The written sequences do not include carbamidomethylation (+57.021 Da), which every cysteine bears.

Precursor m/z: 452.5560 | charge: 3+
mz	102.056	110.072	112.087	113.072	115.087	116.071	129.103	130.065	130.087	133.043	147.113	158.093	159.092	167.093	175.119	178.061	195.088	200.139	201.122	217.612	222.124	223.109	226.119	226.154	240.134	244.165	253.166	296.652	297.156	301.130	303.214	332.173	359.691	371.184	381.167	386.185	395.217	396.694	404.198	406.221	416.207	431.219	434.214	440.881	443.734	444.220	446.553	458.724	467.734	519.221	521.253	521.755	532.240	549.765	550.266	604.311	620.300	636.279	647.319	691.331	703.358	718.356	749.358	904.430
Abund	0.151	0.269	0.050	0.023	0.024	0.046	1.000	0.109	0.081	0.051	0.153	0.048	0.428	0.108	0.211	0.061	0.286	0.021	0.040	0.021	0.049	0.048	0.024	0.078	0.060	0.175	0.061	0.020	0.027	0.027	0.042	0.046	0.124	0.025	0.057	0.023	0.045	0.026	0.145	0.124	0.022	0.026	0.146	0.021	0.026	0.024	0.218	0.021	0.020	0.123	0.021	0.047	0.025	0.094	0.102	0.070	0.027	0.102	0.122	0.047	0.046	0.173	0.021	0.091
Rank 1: EKGHWAKDCPK
How sure: confident
Competing matches: none
Formula: C59H90N18O17S
Monoisotopic mass: 1354.6452 Da
Mass error: +0.7 ppm
Share of listed intensity explained: 71%
Cleavages seen: 9 of 10
Residues the ladder does not order: E1-K2
Fragment assignments: a1 (102.056), imm. H (110.072), y1-H2O (129.103), y1-NH3 (130.087), imm. C(cam) (133.043), y1 (147.113), imm. W (159.092), int(GH-CO) (167.093), int(GH) (195.088), int(AK) (200.139), b4-H2O++ (217.612), y2-H2O (226.154), b2-H2O (240.134), y2 (244.165), b3-H2O (297.156), int(GHW) (381.167), y3-H2O (386.185), y3 (404.198), b4-H2O (434.214), precursor-H2O+++ (446.553), b8-H2O++ (467.734), y4 (519.221), y8++ (521.253), y9++ (549.765), y9++ iso1 (550.266), b5-H2O (620.300), y5 (647.319), b6-H2O (691.331), y6 (718.356), y7 (904.430)

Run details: Sampled organism(s): Mus musculus. The study asks how glucose availability shapes the cargo of extracellular vesicles released by gastric cancer cells. GAN-KP mouse gastric cancer cells were cultured in normal glucose, high glucose or long-term high glucose (a model of chronic diabetes), and EVs from the conditioned media were profiled by proteomics and transcriptomics. Sample details: strain: GAN-KP gastric cancer cells; material: extracellular vesicles from conditioned medium. Digestion of the proteins employed trypsin. These spectra were measured on Q Exactive.